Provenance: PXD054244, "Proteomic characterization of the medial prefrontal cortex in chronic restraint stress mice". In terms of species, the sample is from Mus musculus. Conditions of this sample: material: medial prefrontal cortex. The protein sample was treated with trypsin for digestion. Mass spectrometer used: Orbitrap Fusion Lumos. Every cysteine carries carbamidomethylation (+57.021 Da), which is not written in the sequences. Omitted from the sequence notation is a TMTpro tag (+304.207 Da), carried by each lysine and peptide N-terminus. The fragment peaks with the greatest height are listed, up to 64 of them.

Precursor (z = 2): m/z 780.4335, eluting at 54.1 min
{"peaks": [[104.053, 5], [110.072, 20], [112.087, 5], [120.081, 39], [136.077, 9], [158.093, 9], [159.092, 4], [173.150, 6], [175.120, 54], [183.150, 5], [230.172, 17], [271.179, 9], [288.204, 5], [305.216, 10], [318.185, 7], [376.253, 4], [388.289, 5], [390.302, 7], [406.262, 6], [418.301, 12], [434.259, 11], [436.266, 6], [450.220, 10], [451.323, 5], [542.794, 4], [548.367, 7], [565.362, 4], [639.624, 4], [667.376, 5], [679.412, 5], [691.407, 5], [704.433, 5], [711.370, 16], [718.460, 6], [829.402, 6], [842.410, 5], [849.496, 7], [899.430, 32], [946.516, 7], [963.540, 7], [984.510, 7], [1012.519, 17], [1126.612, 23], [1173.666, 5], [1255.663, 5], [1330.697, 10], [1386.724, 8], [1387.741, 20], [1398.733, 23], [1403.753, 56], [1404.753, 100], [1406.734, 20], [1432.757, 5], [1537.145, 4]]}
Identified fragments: 175.12 y1, 288.20 y2, 718.46 y6, 849.50 y7, 963.54 y8, 1126.61 y9, 434.26 b1, 711.37 b3, 842.41 b4, 899.43 b5, 1012.52 b6, 158.09 y1-NH3, 271.18 y2-NH3, 946.52 y8-NH3, 406.26 a1, 318.19 internal-GLF, 104.05 M immonium, 112.09 R-NH3 immonium, 120.08 F immonium, 136.08 Y immonium, 305.22 cleaved tag
Peptide candidates:
- EYNMGLFILR [99%]
Modifications: only the fixed ones
Monoisotopic mass: 1558.8502 Da
Error: +1.4 ppm
Backbone bonds with an ion: 8 of 9
Source protein: Membrane-associated guanylate kinase, WW and PDZ domain-containing protein 3 (Magi3, Q9EQJ9)
Measured neutral mass: 1558.852 Da
Order taken from the database: F7-I8